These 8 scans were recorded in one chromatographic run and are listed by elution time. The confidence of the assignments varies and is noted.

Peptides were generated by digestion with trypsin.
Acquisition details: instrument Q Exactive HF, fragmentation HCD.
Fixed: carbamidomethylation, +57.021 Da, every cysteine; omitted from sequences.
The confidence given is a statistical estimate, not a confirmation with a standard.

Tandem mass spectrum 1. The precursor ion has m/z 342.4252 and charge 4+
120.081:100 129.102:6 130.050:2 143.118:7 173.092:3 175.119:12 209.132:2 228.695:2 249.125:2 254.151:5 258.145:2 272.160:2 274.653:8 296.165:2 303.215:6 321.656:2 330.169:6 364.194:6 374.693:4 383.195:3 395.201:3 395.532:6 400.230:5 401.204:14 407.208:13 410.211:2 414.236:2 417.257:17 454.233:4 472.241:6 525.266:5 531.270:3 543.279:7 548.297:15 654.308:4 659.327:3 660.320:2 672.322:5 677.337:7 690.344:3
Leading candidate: FE[+14.0157]KEAAEMNKR
Match confidence: 40%
Could also be: FEKE[+14.0157]AAEMNKR, probability 40%; FEK[+14.0157]EAAEMNKR, probability 10%
The site of the modification is ambiguous.
Fragment assignments for the leading candidate:
mz,ion
120.081,imm F
175.119,y(1)
209.132,y(3)++
254.151,internal-E[+14.0157]K-H2O
258.145,internal-KE
272.160,internal-E[+14.0157]K
274.653,y(4)++
303.215,y(2)
330.169,y(5)-H2O++
374.693,y(6)++
400.230,y(3)-NH3
401.204,y(7)-H2O++
407.208,y(10)+++
410.211,y(7)++
417.257,y(3)
472.241,internal-E[+14.0157]KEA
531.270,y(4)-NH3
548.297,y(4)
659.327,y(5)-H2O
660.320,y(5)-NH3
677.337,y(5)
690.344,b(6)

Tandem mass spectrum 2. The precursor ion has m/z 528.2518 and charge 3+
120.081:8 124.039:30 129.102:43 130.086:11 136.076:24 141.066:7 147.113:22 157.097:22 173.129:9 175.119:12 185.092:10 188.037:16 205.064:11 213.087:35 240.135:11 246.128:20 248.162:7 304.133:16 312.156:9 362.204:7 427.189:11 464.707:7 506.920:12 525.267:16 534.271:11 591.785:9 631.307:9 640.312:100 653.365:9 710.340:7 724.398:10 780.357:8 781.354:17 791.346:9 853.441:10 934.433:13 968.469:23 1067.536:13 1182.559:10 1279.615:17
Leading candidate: VGM[+15.9949]PN[+0.9840]VDEAKYNTK
Match confidence: 99%
Fragment assignments:
mz,ion
129.102,a(2)
130.086,y(1)-NH3
136.076,imm Y
147.113,y(1)
157.097,b(2)
185.092,internal-PN[+0.9840]-CO
205.064,internal-GM[+15.9949]
213.087,internal-PN[+0.9840]
240.135,b(3)-CH4SO
248.162,y(2)
304.133,b(3)
312.156,internal-PN[+0.9840]V
362.204,y(3)
506.920,precursor-CH4SO+++
525.267,y(4)
534.271,y(9)++
591.785,y(10)++
631.307,y(11)-H2O++
640.312,y(11)++
653.365,y(5)
724.398,y(6)
853.441,y(7)
968.469,y(8)
1067.536,y(9)
1182.559,y(10)
1279.615,y(11)

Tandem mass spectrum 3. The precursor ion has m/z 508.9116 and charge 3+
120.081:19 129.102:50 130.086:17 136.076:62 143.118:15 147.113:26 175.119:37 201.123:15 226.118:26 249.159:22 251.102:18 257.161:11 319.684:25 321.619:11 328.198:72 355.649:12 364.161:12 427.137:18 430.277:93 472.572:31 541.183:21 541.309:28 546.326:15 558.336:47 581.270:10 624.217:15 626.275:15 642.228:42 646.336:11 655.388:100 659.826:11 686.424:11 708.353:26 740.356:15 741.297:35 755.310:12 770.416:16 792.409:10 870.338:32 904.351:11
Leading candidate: unassigned

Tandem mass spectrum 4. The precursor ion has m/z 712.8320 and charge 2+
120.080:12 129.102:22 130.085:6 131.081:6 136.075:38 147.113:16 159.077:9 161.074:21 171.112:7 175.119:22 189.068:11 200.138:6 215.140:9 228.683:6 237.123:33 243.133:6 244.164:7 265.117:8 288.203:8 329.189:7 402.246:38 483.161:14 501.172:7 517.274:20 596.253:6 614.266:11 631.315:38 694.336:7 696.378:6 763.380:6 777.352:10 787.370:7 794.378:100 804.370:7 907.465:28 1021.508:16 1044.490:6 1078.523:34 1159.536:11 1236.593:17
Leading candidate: GMGTGNIYNN[+0.9840]NLR
Match confidence: 90%
Could also be: GMGTGNIYNNN[+0.9840]LR, probability 10%
The site of the modification is ambiguous.
Fragment assignments for the leading candidate:
mz,ion
131.081,internal-GT-CO
136.075,imm Y
159.077,internal-GT
161.074,a(2)
175.119,y(1)
189.068,b(2)
288.203,y(2)
402.246,y(3)
501.172,b(6)-NH3
517.274,y(4)
614.266,b(7)-NH3
631.315,y(5)
777.352,y(6)-NH3
794.378,y(6)
907.465,y(7)
1021.508,y(8)
1078.523,y(9)
1236.593,y(11)

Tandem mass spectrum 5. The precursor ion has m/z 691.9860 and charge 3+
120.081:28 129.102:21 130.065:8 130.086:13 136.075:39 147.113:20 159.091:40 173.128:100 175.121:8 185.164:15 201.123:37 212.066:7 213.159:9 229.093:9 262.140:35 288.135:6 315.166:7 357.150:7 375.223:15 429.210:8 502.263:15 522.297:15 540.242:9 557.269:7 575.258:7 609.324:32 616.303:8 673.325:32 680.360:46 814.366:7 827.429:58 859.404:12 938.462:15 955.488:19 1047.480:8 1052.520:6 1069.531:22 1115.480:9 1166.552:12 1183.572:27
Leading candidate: WMN[+0.9840]GHSLSLSTWGNPTER
Match confidence: 90%
Fragment assignments:
mz,ion
159.091,imm W
175.121,y(1)
502.263,y(4)
616.303,y(5)
673.325,y(6)
859.404,y(7)
1047.480,y(9)

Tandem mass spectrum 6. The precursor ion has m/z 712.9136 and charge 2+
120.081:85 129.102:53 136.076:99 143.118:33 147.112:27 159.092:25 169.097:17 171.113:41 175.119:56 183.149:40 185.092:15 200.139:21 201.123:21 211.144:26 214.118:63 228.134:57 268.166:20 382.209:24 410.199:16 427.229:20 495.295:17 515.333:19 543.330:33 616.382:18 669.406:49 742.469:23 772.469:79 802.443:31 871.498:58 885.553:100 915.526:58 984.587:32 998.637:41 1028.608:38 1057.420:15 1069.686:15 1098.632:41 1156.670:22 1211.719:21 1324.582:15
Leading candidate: VNLNIENLLVQR
Match confidence: 75%
Could also be: other, probability 25%
Fragment assignments:
mz,ion
175.119,y(1)
214.118,b(2)
515.333,y(4)
742.469,y(6)
871.498,y(7)
984.587,y(8)
1098.632,y(9)
1211.719,y(10)

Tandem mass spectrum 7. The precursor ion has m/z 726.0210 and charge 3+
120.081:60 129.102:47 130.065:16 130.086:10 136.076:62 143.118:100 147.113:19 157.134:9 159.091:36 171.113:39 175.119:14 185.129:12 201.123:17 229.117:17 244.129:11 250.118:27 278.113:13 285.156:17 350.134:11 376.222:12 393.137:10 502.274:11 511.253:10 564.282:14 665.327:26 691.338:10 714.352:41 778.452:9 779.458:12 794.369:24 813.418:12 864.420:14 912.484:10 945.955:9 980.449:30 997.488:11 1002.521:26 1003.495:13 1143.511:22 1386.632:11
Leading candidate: GLNYDLLDKYWETGMTQK selected as M+1
Match confidence: 99%
Fragment assignments:
mz,ion
129.102,y(1)-H2O
130.086,y(1)-NH3
136.076,imm Y
143.118,a(2)
147.113,y(1)
159.091,imm W
171.113,b(2)
201.123,internal-DL-CO
229.117,internal-DL
244.129,internal-DK
250.118,internal-NY-CO
278.113,internal-NY
285.156,b(3)
376.222,y(3)
393.137,internal-NYD
564.282,y(5)
665.327,y(6)
691.338,b(11)++
794.369,y(7)
864.420,y(14)++
945.955,y(15)++
980.449,y(8)
1143.511,y(9)
1386.632,y(11)

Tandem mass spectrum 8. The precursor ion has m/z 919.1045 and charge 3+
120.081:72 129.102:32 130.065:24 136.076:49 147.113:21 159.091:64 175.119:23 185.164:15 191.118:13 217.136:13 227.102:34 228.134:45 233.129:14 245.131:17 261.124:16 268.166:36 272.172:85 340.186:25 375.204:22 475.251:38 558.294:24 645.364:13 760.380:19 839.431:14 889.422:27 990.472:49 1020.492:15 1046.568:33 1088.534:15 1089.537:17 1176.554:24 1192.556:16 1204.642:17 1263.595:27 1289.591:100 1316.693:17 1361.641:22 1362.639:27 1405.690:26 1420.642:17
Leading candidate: AFPEIFAPTTLDGMSWTEDAVAQEK selected as M+1
Match confidence: 70%
Could also be: AFPELFAPTTLDGMSWTEDAVAQEK selected as M+1, probability 20%
The sequence fits with Ile and with Leu.
Fragment assignments for the leading candidate:
mz,ion
120.081,imm F
129.102,y(1)-H2O
147.113,y(1)
159.091,imm W
191.118,a(2)
340.186,internal-PEI
475.251,y(4)
558.294,b(5)
645.364,y(6)
760.380,y(7)
889.422,y(8)
990.472,y(9)
1176.554,y(10)
1263.595,y(11)